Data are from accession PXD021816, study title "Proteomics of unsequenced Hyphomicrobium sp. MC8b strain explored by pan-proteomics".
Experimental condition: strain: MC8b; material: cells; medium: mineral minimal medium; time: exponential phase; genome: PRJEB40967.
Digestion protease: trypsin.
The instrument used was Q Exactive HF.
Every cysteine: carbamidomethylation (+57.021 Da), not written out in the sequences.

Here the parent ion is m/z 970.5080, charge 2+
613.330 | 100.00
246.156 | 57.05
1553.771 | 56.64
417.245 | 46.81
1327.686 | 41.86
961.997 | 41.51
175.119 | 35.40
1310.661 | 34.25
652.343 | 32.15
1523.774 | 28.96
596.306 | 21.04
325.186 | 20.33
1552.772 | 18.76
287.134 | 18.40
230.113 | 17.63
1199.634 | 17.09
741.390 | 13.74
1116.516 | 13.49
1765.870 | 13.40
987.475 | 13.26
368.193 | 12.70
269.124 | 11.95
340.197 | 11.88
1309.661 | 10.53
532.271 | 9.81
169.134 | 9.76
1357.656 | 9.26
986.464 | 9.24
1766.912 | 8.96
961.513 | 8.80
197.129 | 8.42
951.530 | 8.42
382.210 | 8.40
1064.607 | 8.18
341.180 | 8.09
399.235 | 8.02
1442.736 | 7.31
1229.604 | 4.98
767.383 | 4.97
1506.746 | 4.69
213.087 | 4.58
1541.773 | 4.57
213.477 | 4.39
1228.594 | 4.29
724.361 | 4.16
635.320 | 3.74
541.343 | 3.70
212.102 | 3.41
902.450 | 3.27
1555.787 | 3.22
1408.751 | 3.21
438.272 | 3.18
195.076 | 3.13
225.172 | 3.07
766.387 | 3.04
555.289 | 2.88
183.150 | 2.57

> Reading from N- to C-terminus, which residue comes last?
R, arginine.

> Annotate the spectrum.
m/z 175.119: y1 +R
m/z 417.245: y3 +LE
m/z 532.271: y4 +D
m/z 1199.634: y10
m/z 1327.686: y11 +Q
m/z 1442.736: y12 +D
m/z 1541.773: y13 +V
m/z 399.235: b3 +RLE
m/z 613.330: b5 +VD
m/z 741.390: b6 +Q
m/z 951.530: b8 +PI
m/z 1064.607: b9 +L
m/z 1408.751: b12 +TNE
m/z 1523.774: b13 +D
m/z 1765.870: b15 +LE
m/z 287.134: y2-NH3
m/z 1309.661: y11-H2O
m/z 1310.661: y11-NH3
m/z 1766.912: y15-NH3
m/z 382.210: b3-NH3
m/z 596.306: b5-NH3
m/z 724.361: b6-NH3
m/z 1506.746: b13-NH3
m/z 961.513: precursor-H2O++
m/z 961.997: precursor-NH3++

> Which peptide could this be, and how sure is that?
RLEVDQPILTNEDLER [0.99]

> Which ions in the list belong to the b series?
b3, b5, b6, b8, b9, b12, b13 and b15.

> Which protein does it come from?
Glutamate synthase [NADPH] large chain (HYPDE_36873, N0BF47, Hyphomicrobium denitrificans), residues 591 to 606.

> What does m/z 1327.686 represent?
m/z 1327.686 corresponds to y11, i.e. the last 11 residues (QPILTNEDLER), charge 1+.